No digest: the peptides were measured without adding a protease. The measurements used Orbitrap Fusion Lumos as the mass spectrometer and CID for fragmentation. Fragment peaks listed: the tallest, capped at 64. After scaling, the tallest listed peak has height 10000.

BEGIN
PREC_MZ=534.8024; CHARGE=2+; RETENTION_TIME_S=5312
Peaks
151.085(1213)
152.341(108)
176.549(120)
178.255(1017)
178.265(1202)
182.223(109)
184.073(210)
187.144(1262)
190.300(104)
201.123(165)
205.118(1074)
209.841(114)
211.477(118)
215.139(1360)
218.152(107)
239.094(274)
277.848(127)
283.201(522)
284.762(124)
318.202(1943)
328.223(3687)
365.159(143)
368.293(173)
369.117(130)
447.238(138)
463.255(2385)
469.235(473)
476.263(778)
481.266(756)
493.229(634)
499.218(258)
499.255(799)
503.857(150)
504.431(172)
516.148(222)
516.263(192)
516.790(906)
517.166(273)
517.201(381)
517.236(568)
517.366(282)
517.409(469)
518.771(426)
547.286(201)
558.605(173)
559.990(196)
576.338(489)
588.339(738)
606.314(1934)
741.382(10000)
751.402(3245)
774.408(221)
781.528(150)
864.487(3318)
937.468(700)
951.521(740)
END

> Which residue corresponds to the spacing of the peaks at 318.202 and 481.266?
That is a gap of 163.064, so it matches tyrosine (Y) (residue mass 163.063).

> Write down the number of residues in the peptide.
A total of 9 residues.

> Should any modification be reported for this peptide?
None.

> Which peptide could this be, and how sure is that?
1. TLIPYYISV | 0.99

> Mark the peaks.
[(741.382, "y_6"), (328.223, "b_3"), (864.487, "b_7"), (751.402, "b_6"), (463.255, "y_4-H2O"), (318.202, "y_3"), (215.139, "b_2"), (187.144, "a_2"), (205.118, "y_2"), (481.266, "y_4"), (951.521, "b_8"), (588.339, "b_5"), (201.123, "internal-IS")]

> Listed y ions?
y2, y3, y4 and y6.

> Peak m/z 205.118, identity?
What appears at m/z 205.118 is y_2, namely the last 2 residues (SV), charge 1+.

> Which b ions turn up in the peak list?
b2, b3, b5, b6, b7 and b8.